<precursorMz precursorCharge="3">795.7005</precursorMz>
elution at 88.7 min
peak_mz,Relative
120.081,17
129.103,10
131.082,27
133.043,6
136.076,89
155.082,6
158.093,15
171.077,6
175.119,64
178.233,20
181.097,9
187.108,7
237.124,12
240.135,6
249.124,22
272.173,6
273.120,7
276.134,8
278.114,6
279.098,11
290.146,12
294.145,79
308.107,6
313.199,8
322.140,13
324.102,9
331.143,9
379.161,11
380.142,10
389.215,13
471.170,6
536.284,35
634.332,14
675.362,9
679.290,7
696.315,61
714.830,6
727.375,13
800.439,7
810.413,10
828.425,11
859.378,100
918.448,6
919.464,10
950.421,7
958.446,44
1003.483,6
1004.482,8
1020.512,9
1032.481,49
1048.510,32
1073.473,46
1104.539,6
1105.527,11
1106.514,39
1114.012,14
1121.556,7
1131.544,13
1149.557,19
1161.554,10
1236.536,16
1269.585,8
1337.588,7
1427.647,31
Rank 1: [Carbamidomethyl]-TYGVRPSTETYDVYC[Carbamidomethyl]FVDR
Confidence: 80%
Alternative assignments: none close
Measured neutral mass: 2384.080 Da
Peaks accounted for:
120.081  Imm-F
131.082  a1
133.043  Imm-C(cam)
136.076  Imm-Y
158.093  y1-NH3
175.119  y1
273.120  y2-NH3
279.098  internal-YD
290.146  y2
294.145  a2
308.107  internal-C[Carbamidomethyl]F
313.199  internal-GVR
322.140  b2
324.102  internal-YC[Carbamidomethyl]
379.161  b3
389.215  y3
471.170  internal-YC[Carbamidomethyl]F
536.284  y4
634.332  b5
679.290  y5-NH3
696.315  y5
859.378  y6
919.464  b8
958.446  y7
1020.512  a9
1032.481  y17(2+)
1048.510  b9
1073.473  y8
1114.012  y18(2+)
1121.556  a10
1131.544  b10-H2O
1149.557  b10
1236.536  y9
1337.588  y10
1427.647  b12

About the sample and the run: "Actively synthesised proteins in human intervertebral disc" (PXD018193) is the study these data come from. Taxon: Homo sapiens. Disc explants cultured 7 days in hypoxia with Arg6/Lys4 SILAC medium; pulverised, GuHCl extraction, ethanol precipitation, TCEP/iodoacetamide, Trypsin/LysC digestion; nanoLC C18 50 cm, Orbitrap Fusion Lumos positive DDA HCD. Sample conditions: material: nucleus pulposus; treatment: ex vivo explant culture with heavy arginine and lysine in hypoxia (1% oxygen); time: 7 days; medium: arginine- and lysine-free alpha-MEM with 10% dialysed FBS, Arg6 and Lys4. For digestion, trypsin was used. The instrument in this experiment was Orbitrap Fusion Lumos; ions were fragmented by HCD.